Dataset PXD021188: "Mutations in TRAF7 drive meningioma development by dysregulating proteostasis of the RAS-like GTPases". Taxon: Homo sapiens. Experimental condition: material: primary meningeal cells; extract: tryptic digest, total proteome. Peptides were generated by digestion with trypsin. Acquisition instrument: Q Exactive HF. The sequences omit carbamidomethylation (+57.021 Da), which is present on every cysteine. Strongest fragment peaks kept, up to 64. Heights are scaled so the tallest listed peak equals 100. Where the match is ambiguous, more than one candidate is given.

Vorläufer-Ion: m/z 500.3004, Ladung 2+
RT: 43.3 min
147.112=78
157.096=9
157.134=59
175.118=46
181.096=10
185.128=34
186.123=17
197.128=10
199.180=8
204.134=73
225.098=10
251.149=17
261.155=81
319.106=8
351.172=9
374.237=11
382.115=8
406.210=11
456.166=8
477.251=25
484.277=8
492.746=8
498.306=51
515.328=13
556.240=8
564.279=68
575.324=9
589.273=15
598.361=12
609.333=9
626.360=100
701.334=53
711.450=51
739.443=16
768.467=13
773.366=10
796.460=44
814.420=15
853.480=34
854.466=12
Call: RVIEQLGGK (0.99)
Formula: C43H78N14O13 | Calculated mass: 998.5873 Da | Error: -1.0 ppm | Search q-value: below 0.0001 | Source protein: V-type proton ATPase subunit H (ATP6V1H, Q9UI12) | Position in protein: 426-434 | Measured neutral mass: 998.586 Da | Order taken from the database: R1-E4
Matched peaks:
| m/z | ion |
|---|---|
| 147.112 | y1 |
| 186.123 | y2-H2O |
| 204.134 | y2 |
| 261.155 | y3 |
| 374.237 | y4 |
| 484.277 | int IEQL |
| 498.306 | b4 |
| 598.361 | a5 |
| 609.333 | b5-NH3 |
| 626.360 | b5 |
| 711.450 | a6 |
| 739.443 | b6 |
| 768.467 | a7 |
| 796.460 | b7 |
| 853.480 | b8 |